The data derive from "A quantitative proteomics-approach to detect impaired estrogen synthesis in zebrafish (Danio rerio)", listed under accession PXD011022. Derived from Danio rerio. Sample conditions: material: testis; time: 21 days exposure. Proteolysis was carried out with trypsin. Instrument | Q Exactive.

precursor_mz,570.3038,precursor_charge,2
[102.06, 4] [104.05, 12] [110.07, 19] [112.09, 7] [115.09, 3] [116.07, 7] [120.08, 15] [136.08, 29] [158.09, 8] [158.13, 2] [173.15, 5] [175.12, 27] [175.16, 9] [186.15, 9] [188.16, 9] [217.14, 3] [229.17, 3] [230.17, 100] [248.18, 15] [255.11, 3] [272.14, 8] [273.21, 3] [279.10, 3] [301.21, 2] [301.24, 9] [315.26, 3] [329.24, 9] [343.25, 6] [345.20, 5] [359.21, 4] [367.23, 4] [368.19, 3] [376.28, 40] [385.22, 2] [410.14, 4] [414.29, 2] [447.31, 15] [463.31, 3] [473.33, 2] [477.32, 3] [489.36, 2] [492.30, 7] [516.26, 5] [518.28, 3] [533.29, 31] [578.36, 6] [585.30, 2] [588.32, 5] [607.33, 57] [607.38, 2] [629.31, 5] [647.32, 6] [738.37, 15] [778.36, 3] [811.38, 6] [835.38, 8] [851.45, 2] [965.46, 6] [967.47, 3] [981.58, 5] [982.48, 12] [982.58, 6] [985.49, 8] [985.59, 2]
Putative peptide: (tmt)-VYDMLNR
Certainty: 98%
Chemical formula: C47[13C]4H83N12[15N]O14S
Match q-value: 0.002
Protein: RNA helicase (eif4a1b, Q7ZU67)
Organism: Danio rerio
Neutral mass: 1138.593 Da
Assignments: 175.12 -> y1 | 533.29 -> y4 | 811.38 -> y6 | 329.24 -> b1 | 492.30 -> b2 | 607.33 -> b3 | 738.37 -> b4 | 851.45 -> b5 | 158.09 -> y1-NH3 | 272.14 -> y2-NH3 | 385.22 -> y3-NH3 | 516.26 -> y4-NH3 | 301.24 -> a1 | 410.14 -> int(YDM) | 104.05 -> imm M | 112.09 -> imm R-NH3 | 136.08 -> imm Y | 230.17 -> whole tag
Another precursor seems to contribute: (tmt)-DNSTMGYMMAK(tmt) (3+, m/z 569.61): 376.28 -> y1 | 447.31 -> y2 | 578.36 -> y3 | 647.32 -> b4 | 778.36 -> b5 | 835.38 -> b6